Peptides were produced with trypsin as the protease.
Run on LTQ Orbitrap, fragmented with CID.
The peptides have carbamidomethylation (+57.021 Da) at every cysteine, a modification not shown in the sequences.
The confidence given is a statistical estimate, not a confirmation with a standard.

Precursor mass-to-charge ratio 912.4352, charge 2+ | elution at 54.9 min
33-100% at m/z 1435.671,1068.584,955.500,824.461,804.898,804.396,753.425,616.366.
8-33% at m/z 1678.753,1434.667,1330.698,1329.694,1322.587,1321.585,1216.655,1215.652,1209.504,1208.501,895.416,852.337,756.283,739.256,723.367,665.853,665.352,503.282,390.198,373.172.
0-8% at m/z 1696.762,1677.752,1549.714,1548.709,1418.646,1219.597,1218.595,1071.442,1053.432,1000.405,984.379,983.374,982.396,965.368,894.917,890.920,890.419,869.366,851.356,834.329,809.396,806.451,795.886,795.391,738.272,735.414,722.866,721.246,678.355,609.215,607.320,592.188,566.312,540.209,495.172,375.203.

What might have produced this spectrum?
TDYDNFLMAHLINEK [99%]

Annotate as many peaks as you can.
390.198 y3 +NEK
503.282 y4 +I
616.366 y5 +L
753.425 y6 +H
824.461 y7 +A
955.500 y8 +M
1068.584 y9 +L
1215.652 y10 +F
1329.694 y11 +N
665.352 y11^2+
722.866 y12^2+ +D
804.396 y13^2+ +Y
495.172 b4
609.215 b5 +N
756.283 b6 +F
869.366 b7 +L
1000.405 b8 +M
1071.442 b9 +A
1208.501 b10 +H
1321.585 b11 +L
1434.667 b12 +I
1548.709 b13 +N
1677.752 b14 +E
373.172 y3-NH3
735.414 y6-H2O
806.451 y7-H2O
795.391 y13-H2O^2+
795.886 y13-NH3^2+
592.188 b5-NH3
738.272 b6-H2O
739.256 b6-NH3
851.356 b7-H2O
852.337 b7-NH3
982.396 b8-H2O
983.374 b8-NH3
1053.432 b9-H2O
375.203 int NFL
540.209 int YDNF
665.853 y11^2+ iso1
723.367 y12^2+ iso1
804.898 y13^2+ iso1
984.379 b8-NH3 iso1
1209.504 b10 iso1
1216.655 y10 iso1
1322.587 b11 iso1
1330.698 y11 iso1
1435.671 b12 iso1
1549.714 b13 iso1
1678.753 b14 iso1